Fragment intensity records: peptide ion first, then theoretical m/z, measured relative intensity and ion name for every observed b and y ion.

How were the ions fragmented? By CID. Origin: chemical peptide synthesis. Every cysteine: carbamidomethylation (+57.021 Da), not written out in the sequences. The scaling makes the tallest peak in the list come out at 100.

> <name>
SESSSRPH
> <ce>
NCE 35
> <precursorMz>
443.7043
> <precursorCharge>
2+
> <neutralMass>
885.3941
No.,m/z,Intensity,label
1,156.0768,5,y1
2,217.0819,37,b2
3,248.6350,2,y4^2
4,253.1295,9,y2
5,292.1510,1,y5^2
6,304.1139,7,b3
7,317.6432,7,b6^2
8,335.6670,47,y6^2
9,366.1696,5,b7^2
10,391.1460,10,b4
11,400.1883,7,y7^2
12,409.2306,6,y3
13,478.1780,2,b5
14,496.2627,14,y4
15,583.2947,24,y5
16,634.2791,22,b6
17,670.3267,100,y6
18,731.3318,3,b7
$$$$

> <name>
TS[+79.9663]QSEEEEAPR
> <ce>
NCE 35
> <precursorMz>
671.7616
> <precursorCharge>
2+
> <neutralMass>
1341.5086
No.,m/z,Intensity,label
1,272.1717,7,y2
2,343.2088,9,y3
3,472.2514,5,y4
4,537.7385,1,y9^2
5,601.2940,100,y5
6,613.1865,32,b5
7,621.2377,2,y10^2
8,730.3366,7,y6
9,742.2291,1,b6
10,859.3792,3,y7
11,946.4113,4,y8
12,1000.3143,1,b8
13,1071.3514,2,b9
14,1074.4698,2,y9
$$$$

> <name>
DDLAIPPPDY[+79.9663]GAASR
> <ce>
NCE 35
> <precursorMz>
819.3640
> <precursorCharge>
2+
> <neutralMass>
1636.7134
No.,m/z,Intensity,label
1,262.1510,1,y2
2,344.1452,7,b3
3,415.1823,20,b4
4,528.2664,26,b5
5,555.7344,12,y10^2
6,612.2764,3,y11^2
7,625.3192,1,b6
8,647.7950,2,y12^2
9,704.2763,1,y6
10,761.8505,1,y14^2
11,916.3560,1,y8
12,934.4517,2,b9
13,1013.4088,2,y9
14,1110.4615,100,y10
15,1223.5457,1,y11
16,1376.5770,5,b13
$$$$

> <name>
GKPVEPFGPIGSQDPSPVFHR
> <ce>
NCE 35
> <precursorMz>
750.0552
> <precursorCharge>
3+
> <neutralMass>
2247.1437
No.,m/z,Intensity,label
1,312.1779,2,y2
2,328.1874,5,y5^2
3,382.2449,3,b4
4,420.2298,24,y7^2
5,459.2463,7,y3
6,477.7432,2,y8^2
7,511.2875,9,b5
8,540.2979,1,b11^2
9,541.7725,2,y9^2
10,558.3147,2,y4
11,585.2885,2,y10^2
12,613.7993,7,y11^2
13,647.8431,3,b13^2
14,655.3674,21,y5
15,705.3566,13,b14^2
16,718.8677,4,y13^2
17,742.3995,11,y6
18,797.3990,3,b16^2
19,812.4301,2,b8
20,820.9126,4,y15^2
21,839.4523,38,y7
22,869.4390,65,y16^2
23,895.4596,1,b18^2
24,933.9603,20,y17^2
25,954.4792,8,y8
26,968.9938,3,b19^2
27,983.4945,8,y18^2
28,1022.5670,7,b10
29,1032.0209,100,y19^2
30,1037.5233,5,b20^2
31,1079.5884,2,b11
32,1082.5377,2,y9
33,1166.6205,1,b12
34,1226.5913,6,y11
35,1409.7059,12,b14
$$$$

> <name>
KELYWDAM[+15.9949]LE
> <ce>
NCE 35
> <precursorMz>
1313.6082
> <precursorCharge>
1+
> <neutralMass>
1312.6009
No.,m/z,Intensity,label
1,534.2922,4,b4
2,720.3715,24,b5
3,780.3232,11,y6
4,835.3985,83,b6
5,906.4356,36,b7
6,943.3866,7,y7
7,1053.4709,39,b8
8,1056.4707,7,y8
9,1166.5551,100,b9
10,1185.5133,4,y9
$$$$

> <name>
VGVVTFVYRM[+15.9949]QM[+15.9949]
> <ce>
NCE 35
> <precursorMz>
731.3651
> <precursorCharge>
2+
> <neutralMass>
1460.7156
No.,m/z,Intensity,label
1,256.1656,9,b3
2,294.1118,5,y2
3,355.2340,11,b4
4,441.1472,20,y3
5,456.2816,9,b5
6,503.7279,2,y7^2
7,511.2951,3,b9^2
8,554.2517,6,y8^2
9,584.8128,5,b10^2
10,597.2484,74,y4
11,603.3501,46,b6
12,648.8421,29,b11^2
13,653.3201,10,y10^2
14,681.8309,3,y11^2
15,702.4185,37,b7
16,760.3116,100,y5
17,859.3801,64,y6
18,865.4818,23,b8
19,1006.4485,49,y7
20,1021.5829,39,b9
21,1107.4962,45,y8
22,1168.6183,18,b10
23,1206.5646,7,y9
24,1296.6769,14,b11
$$$$

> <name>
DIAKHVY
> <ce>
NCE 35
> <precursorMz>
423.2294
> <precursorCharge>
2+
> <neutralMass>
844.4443
No.,m/z,Intensity,label
1,182.0812,30,y1
2,229.1183,24,b2
3,281.1496,27,y2
4,283.1583,5,b5^2
5,300.1554,4,b3
6,309.1739,10,y5^2
7,332.6925,29,b6^2
8,365.7159,39,y6^2
9,418.2085,9,y3
10,428.2504,2,b4
11,546.3035,13,y4
12,565.3093,37,b5
13,617.3406,100,y5
14,664.3777,53,b6
$$$$

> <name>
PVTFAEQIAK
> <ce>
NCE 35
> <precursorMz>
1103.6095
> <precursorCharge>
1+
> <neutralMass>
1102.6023
No.,m/z,Intensity,label
1,331.2340,1,y3
2,445.2445,9,b4
3,459.2926,14,y4
4,516.2817,19,b5
5,588.3351,12,y5
6,645.3243,38,b6
7,659.3723,12,y6
8,773.3828,100,b7
9,806.4407,15,y7
10,886.4669,85,b8
11,907.4883,23,y8
12,957.5040,39,b9
13,1006.5568,3,y9
$$$$

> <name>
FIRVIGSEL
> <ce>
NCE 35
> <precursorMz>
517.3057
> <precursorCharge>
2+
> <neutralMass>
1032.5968
No.,m/z,Intensity,label
1,261.1598,15,b2
2,348.1765,5,y3
3,387.2294,22,y7^2
4,405.1980,25,y4
5,417.2609,23,b3
6,451.7584,100,b8^2
7,617.3505,10,y6
8,629.4133,72,b5
9,686.4348,16,b6
10,773.4516,56,y7
11,902.5094,50,b8
$$$$

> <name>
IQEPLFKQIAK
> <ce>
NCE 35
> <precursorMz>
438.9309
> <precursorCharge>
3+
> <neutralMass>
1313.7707
No.,m/z,Intensity,label
1,147.1128,7,y1
2,166.1206,3,y3^2
3,218.1499,2,y2
4,242.1499,30,b2
5,294.1974,3,y5^2
6,331.2340,2,y3
7,367.7316,7,y6^2
8,371.1925,8,b3
9,424.2737,17,y7^2
10,459.2926,7,y4
11,468.2453,2,b4
12,472.8000,57,y8^2
13,537.3213,85,y9^2
14,549.3213,5,b9^2
15,581.3293,3,b5
16,584.8398,7,b10^2
17,587.3875,7,y5
18,601.3506,100,y10^2
19,728.3978,3,b6
20,734.4559,5,y6
21,944.5928,5,y8
$$$$

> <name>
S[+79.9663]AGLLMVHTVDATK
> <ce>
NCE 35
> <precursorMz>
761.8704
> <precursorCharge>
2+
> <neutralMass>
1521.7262
No.,m/z,Intensity,label
1,239.0428,9,b2
2,248.1605,5,y2
3,296.0642,17,b3
4,319.1976,57,y3
5,386.2034,3,y7^2
6,409.1483,15,b4
7,434.2245,24,y4
8,435.7376,8,y8^2
9,445.2037,3,b8^2
10,495.7275,2,b9^2
11,501.2579,8,y9^2
12,522.2324,6,b5
13,533.2930,14,y5
14,545.2618,3,b10^2
15,557.7999,31,y10^2
16,602.7752,17,b11^2
17,614.3419,46,y11^2
18,634.3406,48,y6
19,638.2938,4,b12^2
20,642.8527,63,y12^2
21,653.2728,6,b6
22,678.3712,100,y13^2
23,688.8176,7,b13^2
24,771.3995,65,y7
25,870.4680,64,y8
26,889.4001,11,b8
27,990.4478,4,b9
28,1001.5084,94,y9
29,1089.5162,8,b10
30,1114.5925,58,y10
31,1204.5432,24,b11
32,1227.6765,4,y11
33,1275.5803,6,b12
34,1284.6980,12,y12
35,1376.6279,5,b13
$$$$

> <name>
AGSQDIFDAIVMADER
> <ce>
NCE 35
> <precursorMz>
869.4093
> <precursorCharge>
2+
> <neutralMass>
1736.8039
No.,m/z,Intensity,label
1,304.1616,19,y2
2,344.1565,2,b4
3,419.1885,13,y3
4,459.1834,6,b5
5,490.2256,23,y4
6,510.2449,1,y9^2
7,572.2675,15,b6
8,621.2661,68,y5
9,640.3212,1,y11^2
10,697.8347,1,y12^2
11,719.3359,10,b7
12,720.3345,93,y6
13,761.8640,6,y13^2
14,805.3799,4,y14^2
15,833.4186,35,y7
16,834.3629,22,b8
17,904.4557,24,y8
18,905.4000,21,b9
19,1018.4840,35,b10
20,1019.4826,56,y9
21,1117.5524,31,b11
22,1166.5510,100,y10
23,1248.5929,16,b12
24,1279.6351,16,y11
25,1319.6300,13,b13
26,1394.6620,14,y12
27,1434.6570,7,b14
28,1563.6996,2,b15
$$$$

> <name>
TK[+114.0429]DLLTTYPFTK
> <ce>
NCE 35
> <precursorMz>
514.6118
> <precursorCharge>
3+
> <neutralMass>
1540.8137
No.,m/z,Intensity,label
1,246.6445,9,y4^2
2,248.1605,2,y2
3,286.6556,1,b4^2
4,328.1761,11,y5^2
5,343.1976,13,b5^2
6,344.1928,4,b2
7,378.7000,24,y6^2
8,393.7214,40,b6^2
9,395.2289,4,y3
10,429.2238,80,y7^2
11,444.2453,14,b7^2
12,459.2198,9,b3
13,485.7658,9,y8^2
14,492.2816,100,y4
15,525.7769,9,b8^2
16,542.3079,2,y9^2
17,572.3038,10,b4
18,574.3033,3,b9^2
19,599.8214,3,y10^2
20,647.8375,14,b10^2
21,655.3450,53,y5
22,685.3879,49,b5
23,698.3614,10,b11^2
24,720.8903,1,y11^2
25,756.3926,38,y6
26,786.4356,16,b6
27,857.4404,18,y7
28,887.4833,7,b7
$$$$

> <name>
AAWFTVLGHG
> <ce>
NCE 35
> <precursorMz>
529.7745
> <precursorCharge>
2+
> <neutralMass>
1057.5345
No.,m/z,Intensity,label
1,213.0982,4,y2
2,270.1197,20,y3
3,329.1608,16,b3
4,365.6978,2,y7^2
5,383.2037,26,y4
6,458.7374,100,y8^2
7,476.2292,19,b4
8,482.2722,21,y5
9,492.2585,37,b9^2
10,494.2560,10,y9^2
11,577.2769,10,b5
12,583.3198,42,y6
13,676.3453,15,b6
14,730.3882,41,y7
15,789.4294,24,b7
16,846.4509,4,b8
17,916.4676,15,y8
$$$$